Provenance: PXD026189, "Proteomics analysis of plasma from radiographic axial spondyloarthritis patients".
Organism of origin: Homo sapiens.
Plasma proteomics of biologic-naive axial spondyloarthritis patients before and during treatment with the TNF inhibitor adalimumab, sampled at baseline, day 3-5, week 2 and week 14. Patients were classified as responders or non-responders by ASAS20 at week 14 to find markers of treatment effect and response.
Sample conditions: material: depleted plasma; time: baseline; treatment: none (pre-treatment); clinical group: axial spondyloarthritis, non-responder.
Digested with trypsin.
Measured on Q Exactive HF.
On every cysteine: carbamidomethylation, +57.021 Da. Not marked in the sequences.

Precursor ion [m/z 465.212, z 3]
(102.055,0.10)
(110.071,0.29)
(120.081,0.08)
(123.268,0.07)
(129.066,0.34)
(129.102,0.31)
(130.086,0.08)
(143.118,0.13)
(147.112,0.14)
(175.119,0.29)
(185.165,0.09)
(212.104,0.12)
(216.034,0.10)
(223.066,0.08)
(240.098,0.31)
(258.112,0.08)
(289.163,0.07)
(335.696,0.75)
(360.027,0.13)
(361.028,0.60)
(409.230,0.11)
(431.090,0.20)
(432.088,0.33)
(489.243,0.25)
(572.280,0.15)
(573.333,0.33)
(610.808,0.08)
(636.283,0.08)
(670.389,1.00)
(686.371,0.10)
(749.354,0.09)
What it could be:
#1 EQQCVIM(ox)AENR (0.99)
Chemical formula: C54H92N18O21S2
Calculated mass: 1392.6126 Da
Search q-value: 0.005
Order not fixed by the main ion series: E1-Q2, Q3-V5, A8-E9
Peak labels: 175.119 y1 +R | 289.163 y2 +N | 489.243 y4 +AE | 636.283 y5 +M(ox) | 749.354 y6 +I | 258.112 b2 +EQ | 572.280 y5-CH4SO | 240.098 b2-H2O | 102.055 a1